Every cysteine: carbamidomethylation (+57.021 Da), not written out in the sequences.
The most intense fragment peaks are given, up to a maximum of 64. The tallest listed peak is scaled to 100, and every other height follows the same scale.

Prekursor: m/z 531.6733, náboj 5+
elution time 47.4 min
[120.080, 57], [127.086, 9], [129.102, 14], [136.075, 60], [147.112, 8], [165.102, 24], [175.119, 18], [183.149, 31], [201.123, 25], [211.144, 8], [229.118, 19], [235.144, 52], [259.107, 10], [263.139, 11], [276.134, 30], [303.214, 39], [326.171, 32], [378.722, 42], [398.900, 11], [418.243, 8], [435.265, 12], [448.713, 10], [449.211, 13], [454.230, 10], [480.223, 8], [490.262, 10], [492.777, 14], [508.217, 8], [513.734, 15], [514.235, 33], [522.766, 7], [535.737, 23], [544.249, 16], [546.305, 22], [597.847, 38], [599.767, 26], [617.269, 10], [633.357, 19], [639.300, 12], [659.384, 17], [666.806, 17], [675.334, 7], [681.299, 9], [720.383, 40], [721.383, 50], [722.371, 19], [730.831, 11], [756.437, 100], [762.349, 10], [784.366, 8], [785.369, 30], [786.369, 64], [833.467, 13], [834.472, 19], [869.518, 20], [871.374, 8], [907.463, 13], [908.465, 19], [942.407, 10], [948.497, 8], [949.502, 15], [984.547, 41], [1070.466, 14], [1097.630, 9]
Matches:
1. VYSGPEHPHEAQQPIDLPLQDKR: 99%
Modifications: none; Calculated mass: 2653.3249 Da; Backbone bonds with an ion: 12 of 22; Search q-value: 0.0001; Protein: Large ribosomal subunit protein uL13c (KIW84_044098, A0A9D4XGX6); Residues whose order the peaks leave open: V1-Y2, S3-Q12
Fragment annotation: 136.075 [Y immonium], 175.119 [y1+], 235.144 [a2+], 263.139 [b2+], 303.214 [y2+], 326.171 [internal PID], 378.722 [y6++], 398.900 [y10+++], 418.243 [y3+], 435.265 [y7++], 454.230 [internal QPID], 492.777 [y8++], 546.305 [y4+], 597.847 [y10++], 659.384 [y5+], 666.806 [b12++], 730.831 [b13++], 756.437 [y6+], 869.518 [y7+], 984.547 [y8+], 1097.630 [y9+]

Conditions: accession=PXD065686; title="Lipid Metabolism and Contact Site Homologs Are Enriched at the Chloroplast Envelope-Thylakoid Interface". The material is from Lathyrus oleraceus. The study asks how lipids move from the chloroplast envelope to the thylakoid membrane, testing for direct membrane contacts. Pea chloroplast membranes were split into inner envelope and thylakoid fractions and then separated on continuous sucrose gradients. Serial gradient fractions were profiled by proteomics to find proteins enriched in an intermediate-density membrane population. The protease here was trypsin. Spectra from Orbitrap Eclipse.